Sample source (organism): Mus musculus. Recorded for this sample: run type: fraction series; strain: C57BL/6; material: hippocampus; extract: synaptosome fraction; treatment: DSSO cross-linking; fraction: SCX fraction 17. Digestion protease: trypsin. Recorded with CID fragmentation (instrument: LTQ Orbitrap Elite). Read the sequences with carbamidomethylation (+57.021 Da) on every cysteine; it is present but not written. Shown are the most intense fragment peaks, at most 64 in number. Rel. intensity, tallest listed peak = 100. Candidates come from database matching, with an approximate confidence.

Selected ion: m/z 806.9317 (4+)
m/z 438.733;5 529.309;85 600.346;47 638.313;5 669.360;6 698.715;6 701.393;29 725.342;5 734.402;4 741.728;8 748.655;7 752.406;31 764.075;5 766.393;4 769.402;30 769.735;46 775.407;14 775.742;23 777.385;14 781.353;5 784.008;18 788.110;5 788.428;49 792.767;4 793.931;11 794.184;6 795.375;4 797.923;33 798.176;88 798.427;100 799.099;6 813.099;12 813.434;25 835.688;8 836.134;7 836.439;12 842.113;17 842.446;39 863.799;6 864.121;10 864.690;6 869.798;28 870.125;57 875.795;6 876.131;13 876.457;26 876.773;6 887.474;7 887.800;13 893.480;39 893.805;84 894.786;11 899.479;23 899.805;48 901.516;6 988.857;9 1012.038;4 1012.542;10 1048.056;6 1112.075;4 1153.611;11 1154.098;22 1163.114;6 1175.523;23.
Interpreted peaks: 529.309 is y5 | 600.346 is y6 | 698.715 is b19^3+ | 701.393 is y7 | 734.402 is b13^2+ | 741.728 is b20^3+ | 775.407 is b21^3+ | 775.742 is b21^3+ isotope | 788.428 is y8 | 813.099 is b22^3+ | 813.434 is b22^3+ isotope | 842.113 is b23^3+ | 842.446 is b23^3+ isotope | 875.795 is b24^3+ | 876.131 is b24^3+ isotope | 899.479 is b25^3+ | 899.805 is b25^3+ isotope | 901.516 is y9 | 1012.038 is b18^2+ | 1012.542 is b18^2+ isotope | 1112.075 is b20^2+ | 1153.611 is b21-18^2+ | 1154.098 is b21-17^2+
ID: SPVLERRPLGNFTPPPTYAETLSTAPVASR, probability 90%
Mods: none; Theoretical neutral mass: 3223.6990 Da; Mass error: -0.4 ppm; Intensity explained: 39%; Neutral mass: 3223.698 Da